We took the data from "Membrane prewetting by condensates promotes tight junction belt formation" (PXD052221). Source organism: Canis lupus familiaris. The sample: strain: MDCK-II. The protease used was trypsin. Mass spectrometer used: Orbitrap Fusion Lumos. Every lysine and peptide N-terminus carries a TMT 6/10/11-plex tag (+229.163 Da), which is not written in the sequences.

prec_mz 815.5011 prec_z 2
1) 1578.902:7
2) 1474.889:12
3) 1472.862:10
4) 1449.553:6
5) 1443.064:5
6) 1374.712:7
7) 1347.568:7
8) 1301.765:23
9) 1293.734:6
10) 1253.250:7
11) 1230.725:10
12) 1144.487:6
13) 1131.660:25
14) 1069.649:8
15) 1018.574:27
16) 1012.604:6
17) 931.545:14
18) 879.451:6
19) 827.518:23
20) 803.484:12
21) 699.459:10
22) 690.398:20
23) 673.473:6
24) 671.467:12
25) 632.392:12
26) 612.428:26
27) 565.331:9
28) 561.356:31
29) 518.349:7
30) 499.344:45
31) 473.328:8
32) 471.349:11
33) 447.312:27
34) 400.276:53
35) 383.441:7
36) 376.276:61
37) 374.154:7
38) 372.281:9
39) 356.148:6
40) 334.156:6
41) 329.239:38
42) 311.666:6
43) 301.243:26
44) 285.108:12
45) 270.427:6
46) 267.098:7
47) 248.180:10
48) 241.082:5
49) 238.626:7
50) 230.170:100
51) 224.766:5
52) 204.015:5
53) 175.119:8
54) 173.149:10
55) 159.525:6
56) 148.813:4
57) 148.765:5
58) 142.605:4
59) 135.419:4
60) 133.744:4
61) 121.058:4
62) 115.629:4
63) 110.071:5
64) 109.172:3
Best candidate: VAVLSGALENAK
Confidence in the match: 0.99
Alternative assignments: none found
Modifications: only the fixed ones
Elemental formula: C67[13C]8H130N16[15N]2O21
Calculated monoisotopic mass: 1628.9867 Da
Matched intensity: 69%
Protein: Centrosomal protein POC5 (POC5, A0A8C0PT59)
Residues: 325-336
Species: Canis lupus
Measured neutral mass: 1628.988 Da
Residues whose order the peaks leave open: G6-A7
Assigned peaks:
y1: 376.276
y2: 447.312
y3: 561.356
y4: 690.398
y5: 803.484
y7: 931.545
y8: 1018.574
y9: 1131.660
y10: 1230.725
y11: 1301.765
b1: 329.239
b2: 400.276
b3: 499.344
b4: 612.428
b5: 699.459
b7: 827.518
b9: 1069.649
a1: 301.243
a2: 372.281
a3: 471.349
a5: 671.467
cleaved tag: 230.170